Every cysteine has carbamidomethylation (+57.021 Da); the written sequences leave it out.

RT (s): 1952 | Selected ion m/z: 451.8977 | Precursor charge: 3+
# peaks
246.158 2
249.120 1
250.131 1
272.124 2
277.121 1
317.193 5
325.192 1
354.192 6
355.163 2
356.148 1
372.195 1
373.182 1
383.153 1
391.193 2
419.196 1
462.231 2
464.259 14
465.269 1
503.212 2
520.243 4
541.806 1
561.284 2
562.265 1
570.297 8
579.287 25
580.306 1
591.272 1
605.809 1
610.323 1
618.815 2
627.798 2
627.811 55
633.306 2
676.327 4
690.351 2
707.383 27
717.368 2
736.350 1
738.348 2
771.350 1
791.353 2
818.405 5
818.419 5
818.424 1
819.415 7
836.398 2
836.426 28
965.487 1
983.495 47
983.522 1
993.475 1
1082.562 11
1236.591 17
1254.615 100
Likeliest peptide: VN(deam)GVFEKDFAAR
Reliability: 99%
Theoretical neutral mass: 1352.6725 Da
Intensity explained: 85%
Order not shown by the fragments: A11-R12
Marked peaks: 246.16 y2, 272.12 b3, 317.19 y3, 354.19 y6++, 462.23 internal-KDFA, 464.26 y4, 520.24 internal-FEKD, 562.27 y5-NH3, 570.30 y10++, 579.29 y5, 627.81 y11++, 690.35 y6-NH3, 707.38 y6, 818.42 y7-H2O, 836.43 y7, 965.49 y8-H2O, 983.50 y8, 1082.56 y9, 1236.59 y11-H2O, 1254.62 y11

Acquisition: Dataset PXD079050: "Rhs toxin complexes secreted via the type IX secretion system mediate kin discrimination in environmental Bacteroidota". The sample analysed here came from Chryseobacterium nematophagum. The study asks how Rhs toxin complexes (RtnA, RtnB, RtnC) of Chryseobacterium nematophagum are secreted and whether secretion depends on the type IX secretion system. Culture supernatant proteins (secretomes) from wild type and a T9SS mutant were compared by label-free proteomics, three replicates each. Sample conditions: material: culture supernatant (secreted proteins); genotype: wild type; time: overnight culture; extract: TCA precipitation. Proteins were proteolysed with trypsin. The spectra were recorded on timsTOF HT.